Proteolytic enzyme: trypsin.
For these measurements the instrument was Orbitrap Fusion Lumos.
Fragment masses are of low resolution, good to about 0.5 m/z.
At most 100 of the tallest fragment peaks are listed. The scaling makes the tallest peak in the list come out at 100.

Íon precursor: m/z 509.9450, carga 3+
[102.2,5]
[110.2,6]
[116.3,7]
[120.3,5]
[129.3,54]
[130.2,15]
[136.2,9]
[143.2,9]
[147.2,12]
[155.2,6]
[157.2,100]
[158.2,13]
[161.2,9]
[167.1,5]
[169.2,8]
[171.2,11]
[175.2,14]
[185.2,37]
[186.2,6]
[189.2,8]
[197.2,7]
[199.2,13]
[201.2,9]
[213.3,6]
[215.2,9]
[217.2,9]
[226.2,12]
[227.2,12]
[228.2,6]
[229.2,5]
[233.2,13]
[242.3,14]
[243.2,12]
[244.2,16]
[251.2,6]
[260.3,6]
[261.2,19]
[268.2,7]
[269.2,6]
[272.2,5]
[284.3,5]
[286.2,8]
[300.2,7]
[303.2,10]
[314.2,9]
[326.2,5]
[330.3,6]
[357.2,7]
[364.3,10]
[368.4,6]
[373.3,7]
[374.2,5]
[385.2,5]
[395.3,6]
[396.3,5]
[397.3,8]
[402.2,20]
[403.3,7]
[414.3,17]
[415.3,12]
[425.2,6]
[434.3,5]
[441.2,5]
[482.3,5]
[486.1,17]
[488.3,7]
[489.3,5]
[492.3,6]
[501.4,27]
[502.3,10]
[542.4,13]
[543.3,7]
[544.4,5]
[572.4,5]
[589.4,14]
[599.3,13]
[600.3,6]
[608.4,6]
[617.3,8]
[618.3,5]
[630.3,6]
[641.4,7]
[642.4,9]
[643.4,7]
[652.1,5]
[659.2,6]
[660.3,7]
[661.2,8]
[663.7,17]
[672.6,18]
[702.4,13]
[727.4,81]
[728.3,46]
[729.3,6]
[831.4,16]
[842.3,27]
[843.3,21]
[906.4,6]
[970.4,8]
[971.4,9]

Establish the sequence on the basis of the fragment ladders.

Precursor m/z 509.9450 at 3+ works out to 1526.813 Da neutral mass.

The y ions, taken from the C-terminus, build up from water plus a proton (19.018):
y1 175.2: +156.2 = R
y2 303.2: +128.0 = K/Q
y3 402.2: +99.0 = V
y4 501.4: +99.2 = V
y5 630.3: +128.9 = E
y6 727.4: +97.1 = P
y7 842.3: +114.9 = D
From the last y ion up to MH+: 685.5 = a stretch that the mass alone does not identify

Series: b; read from: N-terminus; start: a proton (1.007):
b2 185.2: +184.2 = a gap, perhaps A + L/I, or P + S
b3 314.2: +129.0 = E

Between the cleavages of b 314.2 and y 842.3, by the precursor mass: 372.3 = perhaps W + W

That gives [gap 184.2]E[gap 372.3]DPEVV(K/Q)R; these steps do not settle the rest.

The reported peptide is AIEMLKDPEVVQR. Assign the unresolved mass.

- AI: calculated 184.121, observed 184.2
- MLK: calculated 372.220, observed 372.3
Total: 1526.813 Da calculated, 1526.813 Da from the precursor.

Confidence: 99%
Fragment ions: 157.2 -> a2+; 727.4 -> y6+; 728.3 -> y6+ M+1; 185.2 -> b2+; 842.3 -> y7+; 501.4 -> y4+; 402.2 -> y3+; 672.6 -> y11++; 486.1 -> y8++; 175.2 -> y1+; 542.4 -> y9++; 502.3 -> y4+ M+1; 364.3 -> y6++; 303.2 -> y2+; 314.2 -> b3+; 403.3 -> y3+ M+1; 630.3 -> y5+; 167.1 -> b2-H2O+; 385.2 -> y3-NH3+